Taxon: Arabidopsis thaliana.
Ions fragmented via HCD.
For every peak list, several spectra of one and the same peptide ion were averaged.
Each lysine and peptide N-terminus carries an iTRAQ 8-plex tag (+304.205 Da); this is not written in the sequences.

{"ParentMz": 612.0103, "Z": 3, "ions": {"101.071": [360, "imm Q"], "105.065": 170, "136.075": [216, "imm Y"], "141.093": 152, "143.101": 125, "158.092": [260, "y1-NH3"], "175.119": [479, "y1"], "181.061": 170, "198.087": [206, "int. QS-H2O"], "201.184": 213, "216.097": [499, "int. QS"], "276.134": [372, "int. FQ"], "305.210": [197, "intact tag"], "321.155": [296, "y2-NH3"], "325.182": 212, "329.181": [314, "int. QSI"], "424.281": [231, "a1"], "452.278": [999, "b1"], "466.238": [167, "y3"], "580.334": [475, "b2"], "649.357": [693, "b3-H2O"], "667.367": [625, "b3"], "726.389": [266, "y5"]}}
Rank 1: FQSIISQLFQYR
Est. probability: 99%
Chemical formula: C79[13C]7H132N21[15N]O22
Theoretical neutral mass: 1833.0092 Da
Protein: ATP-dependent Clp protease proteolytic subunit 5, chloroplastic (CLPP5, Q9S834)
Position in protein: 112-123
Protein's organism: Arabidopsis thaliana
Residues the ladder does not order: I4-Q7, L8-F9, Q10-Y11